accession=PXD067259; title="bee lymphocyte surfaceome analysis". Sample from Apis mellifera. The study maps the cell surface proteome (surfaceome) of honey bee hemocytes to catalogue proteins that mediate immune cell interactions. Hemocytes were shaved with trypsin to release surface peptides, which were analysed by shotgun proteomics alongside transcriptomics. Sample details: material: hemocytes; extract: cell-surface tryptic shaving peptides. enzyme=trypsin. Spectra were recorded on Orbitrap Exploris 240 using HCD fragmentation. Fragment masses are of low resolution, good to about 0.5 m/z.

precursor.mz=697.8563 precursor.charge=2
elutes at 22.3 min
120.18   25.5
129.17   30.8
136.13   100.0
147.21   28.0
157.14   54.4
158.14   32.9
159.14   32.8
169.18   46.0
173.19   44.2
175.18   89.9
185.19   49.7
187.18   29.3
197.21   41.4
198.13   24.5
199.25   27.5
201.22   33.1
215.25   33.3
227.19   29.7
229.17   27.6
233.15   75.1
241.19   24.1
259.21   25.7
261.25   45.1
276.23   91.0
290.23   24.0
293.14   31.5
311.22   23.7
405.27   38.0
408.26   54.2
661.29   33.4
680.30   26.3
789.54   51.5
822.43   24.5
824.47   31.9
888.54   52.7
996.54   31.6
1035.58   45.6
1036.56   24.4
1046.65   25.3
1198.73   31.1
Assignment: VPYFVQNTEAAR, 99%
Modified residues: none | Calculated monoisotopic mass: 1393.6990 Da | Cleavages seen: 6 of 11 | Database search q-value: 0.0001 | Protein match: N-sulphoglucosamine sulphohydrolase (LOC550884, A0A7M7TFR2) | Protein positions: 231-242 | Organism: Apis mellifera | Order not shown by the fragments: V1-P2, N7-A11
Annotation: 175.18 = y1, 661.29 = y6, 789.54 = y7, 888.54 = y8, 1035.58 = y9, 1198.73 = y10, 197.21 = b2, 157.14 = y1-H2O, 229.17 = y2-NH3, 169.18 = a2, 120.18 = imm. F, 136.13 = imm. Y, 1036.56 = y9 M+1